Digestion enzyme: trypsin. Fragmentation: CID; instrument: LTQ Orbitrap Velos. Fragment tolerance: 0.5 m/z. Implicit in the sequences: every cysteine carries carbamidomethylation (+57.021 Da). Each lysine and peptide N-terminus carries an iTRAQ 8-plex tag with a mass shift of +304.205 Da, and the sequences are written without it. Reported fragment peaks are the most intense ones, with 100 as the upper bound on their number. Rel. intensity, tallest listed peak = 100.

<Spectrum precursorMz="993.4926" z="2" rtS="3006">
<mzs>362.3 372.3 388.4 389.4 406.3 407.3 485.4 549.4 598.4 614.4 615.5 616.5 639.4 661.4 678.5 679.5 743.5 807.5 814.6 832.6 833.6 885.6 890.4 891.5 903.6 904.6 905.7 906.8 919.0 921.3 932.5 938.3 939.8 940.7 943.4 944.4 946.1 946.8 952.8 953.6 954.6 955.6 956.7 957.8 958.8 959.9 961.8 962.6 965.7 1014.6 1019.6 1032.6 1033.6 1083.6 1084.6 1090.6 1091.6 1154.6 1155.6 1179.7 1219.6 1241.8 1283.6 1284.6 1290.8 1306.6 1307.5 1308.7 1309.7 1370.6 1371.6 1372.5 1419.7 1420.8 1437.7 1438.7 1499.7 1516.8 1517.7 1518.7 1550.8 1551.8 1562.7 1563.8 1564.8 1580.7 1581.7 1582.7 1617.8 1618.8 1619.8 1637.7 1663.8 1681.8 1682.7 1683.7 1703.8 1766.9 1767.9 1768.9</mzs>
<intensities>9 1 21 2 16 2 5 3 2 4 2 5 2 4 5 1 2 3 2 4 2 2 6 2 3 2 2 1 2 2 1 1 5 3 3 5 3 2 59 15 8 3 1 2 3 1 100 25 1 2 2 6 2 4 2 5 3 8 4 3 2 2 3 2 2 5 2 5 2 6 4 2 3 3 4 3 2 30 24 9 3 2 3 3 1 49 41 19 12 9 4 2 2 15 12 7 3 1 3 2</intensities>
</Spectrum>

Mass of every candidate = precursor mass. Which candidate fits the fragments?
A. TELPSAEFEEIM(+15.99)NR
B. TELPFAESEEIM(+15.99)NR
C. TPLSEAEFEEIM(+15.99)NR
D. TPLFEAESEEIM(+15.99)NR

C
Counting the matched b and y ions gives 16 for A, 10 for B, 18 for C and 11 for D.

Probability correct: 0.99
Marked peaks: 406.3 = b1, 407.3 = b1 isotope, 485.4 = b2-H2O, 549.4 = y4, 616.5 = b3, 661.4 = y5-NH3, 678.5 = y5, 679.5 = y5 isotope, 807.5 = y6, 814.6 = b5-H2O, 832.6 = b5, 833.6 = b5 isotope, 903.6 = b6, 904.6 = b6 isotope, 1014.6 = b7-H2O, 1032.6 = b7, 1033.6 = b7 isotope, 1083.6 = y8, 1084.6 = y8 isotope, 1154.6 = y9, 1155.6 = y9 isotope, 1179.7 = b8, 1283.6 = y10, 1284.6 = y10 isotope, 1290.8 = b9-H2O, 1308.7 = b9, 1309.7 = b9 isotope, 1370.6 = y11, 1371.6 = y11 isotope, 1419.7 = b10-H2O, 1420.8 = b10-H2O isotope, 1437.7 = b10, 1438.7 = b10 isotope, 1550.8 = b11, 1551.8 = b11 isotope, 1562.7 = y13-H2O, 1580.7 = y13, 1581.7 = y13 isotope